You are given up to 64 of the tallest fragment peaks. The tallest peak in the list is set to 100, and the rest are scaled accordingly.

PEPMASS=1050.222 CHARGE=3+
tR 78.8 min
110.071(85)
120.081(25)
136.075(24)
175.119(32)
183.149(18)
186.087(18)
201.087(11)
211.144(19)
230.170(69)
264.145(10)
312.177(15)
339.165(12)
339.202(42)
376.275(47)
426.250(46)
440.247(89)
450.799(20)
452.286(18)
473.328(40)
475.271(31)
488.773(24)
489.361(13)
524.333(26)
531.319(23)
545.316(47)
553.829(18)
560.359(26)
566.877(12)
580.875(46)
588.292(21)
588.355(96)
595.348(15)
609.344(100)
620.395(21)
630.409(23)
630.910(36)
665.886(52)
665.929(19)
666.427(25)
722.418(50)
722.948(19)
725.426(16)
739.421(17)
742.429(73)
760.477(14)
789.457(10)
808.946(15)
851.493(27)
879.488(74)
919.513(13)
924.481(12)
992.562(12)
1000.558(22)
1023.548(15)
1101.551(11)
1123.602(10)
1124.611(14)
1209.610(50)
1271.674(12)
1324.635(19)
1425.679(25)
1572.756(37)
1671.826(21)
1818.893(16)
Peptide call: [TMT6plex]-ASSIPGHPLQLFVFTDGEVSDTFSVIR (firm)
Share of listed intensity explained: 63%
Bonds covered: 17 of 26
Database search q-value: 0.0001
Taxon: Mus musculus
Order taken from the database: A1-S3, P5-G6, G17-E18, S20-D21, T22-I26
Assignments:
175.119,y1
722.418,y6
924.481,y8
1023.548,y9
1209.610,y11
1324.635,y12
1425.679,y13
1572.756,y14
1671.826,y15
1818.893,y16
475.271,b3
588.355,b4
742.429,b6
879.488,b7
440.247,b7^2
488.773,b8^2
545.316,b9^2
609.344,b10^2
665.886,b11^2
739.421,b12^2
560.359,a4
851.493,a7
183.149,IP-28 internal
211.144,IP internal
339.202,PLQ internal
452.286,PLQL internal
110.071,imm. H
120.081,imm. F
230.170,whole tag

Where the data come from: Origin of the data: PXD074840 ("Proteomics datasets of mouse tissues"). Species: Mus musculus. Enzymatic digestion was performed using trypsin. How were the spectra acquired? On Orbitrap Exploris 240, using HCD.